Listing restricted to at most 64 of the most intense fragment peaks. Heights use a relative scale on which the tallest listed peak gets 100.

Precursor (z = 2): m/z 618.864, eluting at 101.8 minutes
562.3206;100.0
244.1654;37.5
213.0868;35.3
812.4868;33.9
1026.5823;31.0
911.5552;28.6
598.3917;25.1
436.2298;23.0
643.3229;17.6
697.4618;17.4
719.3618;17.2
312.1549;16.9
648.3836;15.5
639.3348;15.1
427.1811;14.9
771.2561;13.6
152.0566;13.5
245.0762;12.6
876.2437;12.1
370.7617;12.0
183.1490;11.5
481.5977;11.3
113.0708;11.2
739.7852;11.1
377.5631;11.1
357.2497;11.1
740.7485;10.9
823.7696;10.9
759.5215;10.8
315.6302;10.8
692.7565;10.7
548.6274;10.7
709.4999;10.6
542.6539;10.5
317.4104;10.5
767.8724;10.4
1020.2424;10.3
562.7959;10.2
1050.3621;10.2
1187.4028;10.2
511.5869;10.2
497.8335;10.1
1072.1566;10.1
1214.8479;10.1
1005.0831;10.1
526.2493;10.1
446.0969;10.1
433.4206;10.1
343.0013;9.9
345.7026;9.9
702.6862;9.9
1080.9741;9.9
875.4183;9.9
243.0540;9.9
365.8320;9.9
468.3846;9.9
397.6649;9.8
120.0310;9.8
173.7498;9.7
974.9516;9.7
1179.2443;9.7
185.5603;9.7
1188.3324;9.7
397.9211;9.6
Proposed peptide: LPDVDVLQLPK, 99%
PTMs: none
Elemental formula: C57H97N13O17
Theoretical neutral mass: 1235.7125 Da
Intensity explained: 37%
Bond coverage: 8 of 10
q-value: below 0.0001
Protein match: Uncharacterized protein (CHLRE_10g439900v5, A0A2K3DAF7)
Protein's organism: Chlamydomonas reinhardtii
Observed mass: 1235.713 Da
Order not fixed by the main ion series: L7-Q8, P10-K11
Annotation: 244.1654 -> y2+, 357.2497 -> y3+, 598.3917 -> y5+, 697.4618 -> y6+, 812.4868 -> y7+, 911.5552 -> y8+, 1026.5823 -> y9+, 562.3206 -> y10++, 639.3348 -> b6+, 183.1490 -> a2+, 312.1549 -> internal-PDV, 427.1811 -> internal-PDVD, 526.2493 -> internal-PDVDV

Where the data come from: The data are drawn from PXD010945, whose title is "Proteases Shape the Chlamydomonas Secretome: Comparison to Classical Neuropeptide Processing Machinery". In terms of species, the sample is from Chlamydomonas reinhardtii. The sample: material: soluble secretome of mating gametes; extract: SDS-PAGE gel slice, tryptic digest. Protein cleavage by trypsin. Instrument | Orbitrap Fusion.